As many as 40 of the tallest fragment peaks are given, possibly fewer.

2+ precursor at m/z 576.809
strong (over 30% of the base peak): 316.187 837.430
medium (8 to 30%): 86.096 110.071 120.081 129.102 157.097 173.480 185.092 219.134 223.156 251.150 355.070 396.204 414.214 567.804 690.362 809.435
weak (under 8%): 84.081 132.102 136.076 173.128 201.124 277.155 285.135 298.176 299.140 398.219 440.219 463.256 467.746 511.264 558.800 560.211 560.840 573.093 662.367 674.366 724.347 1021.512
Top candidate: HLYYLFPSL
Estimated confidence: 99%
Modifications: none
Molecular formula: C59H81N11O13
Explained intensity: 86%
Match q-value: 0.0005
Measured neutral mass: 1151.603 Da
Residues whose order the peaks leave open: H1-L2, Y4-L5
Assigned peaks: 86.096 = immonium L/I; 110.071 = immonium H; 120.081 = immonium F; 132.102 = y1; 136.076 = immonium Y; 157.097 = int PS-CO; 185.092 = int PS; 201.124 = y2-H2O; 219.134 = y2; 223.156 = a2; 251.150 = b2; 277.155 = int LY; 298.176 = y3-H2O; 316.187 = y3; 396.204 = b3-H2O; 414.214 = b3; 440.219 = int LYY; 463.256 = y4; 467.746 = b7^2; 511.264 = b8^2; 567.804 = p-H2O^2; 662.367 = a5; 690.362 = b5; 809.435 = a6; 837.430 = b6; 1021.512 = b8

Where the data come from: This one is from Homo sapiens. The sample: run type: fraction series; strain: SK-N-MC expressing HLA-A*02:01; material: cells; health: Ewing sarcoma; treatment: interferon gamma; dose: 100 IU/mL; time: 24 h; extract: HLA class I peptides (bb7.2 immunoprecipitation); fraction: 3. The samples were not digested with a protease. The measurements used Orbitrap Fusion as the mass spectrometer and HCD for fragmentation.